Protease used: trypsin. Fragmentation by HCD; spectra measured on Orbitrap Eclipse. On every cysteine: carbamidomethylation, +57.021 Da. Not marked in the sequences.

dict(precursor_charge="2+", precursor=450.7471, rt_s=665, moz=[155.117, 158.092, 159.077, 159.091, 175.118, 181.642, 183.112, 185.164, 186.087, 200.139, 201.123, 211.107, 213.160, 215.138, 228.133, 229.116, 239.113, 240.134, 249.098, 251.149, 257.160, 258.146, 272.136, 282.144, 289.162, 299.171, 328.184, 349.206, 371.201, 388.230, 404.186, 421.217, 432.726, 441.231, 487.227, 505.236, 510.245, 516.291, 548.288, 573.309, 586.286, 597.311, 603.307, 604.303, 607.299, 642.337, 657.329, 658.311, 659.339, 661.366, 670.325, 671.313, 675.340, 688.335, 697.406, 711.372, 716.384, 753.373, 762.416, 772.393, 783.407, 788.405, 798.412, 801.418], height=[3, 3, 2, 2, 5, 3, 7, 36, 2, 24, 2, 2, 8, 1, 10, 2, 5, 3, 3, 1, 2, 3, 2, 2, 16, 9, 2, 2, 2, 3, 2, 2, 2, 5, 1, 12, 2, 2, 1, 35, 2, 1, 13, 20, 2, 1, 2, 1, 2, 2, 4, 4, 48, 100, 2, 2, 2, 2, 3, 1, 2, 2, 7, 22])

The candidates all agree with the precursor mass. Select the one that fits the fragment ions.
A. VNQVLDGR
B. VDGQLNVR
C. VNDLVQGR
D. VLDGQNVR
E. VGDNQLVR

D
In terms of matched b and y ions, the counts are 2 for A, 3 for B, 2 for C, 8 for D and 2 for E.

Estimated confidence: 99%
Annotated peaks: 158.092 is y1-NH3, 175.118 is y1, 185.164 is a2, 186.087 is int(GQ), 201.123 is int(LD-CO), 213.160 is b2, 229.116 is int(LD), 257.160 is y2-NH3, 328.184 is b3, 371.201 is y3-NH3, 388.230 is y3, 516.291 is y4, 573.309 is y5, 670.325 is y6-H2O, 671.313 is y6-NH3, 688.335 is y6, 783.407 is y7-H2O, 801.418 is y7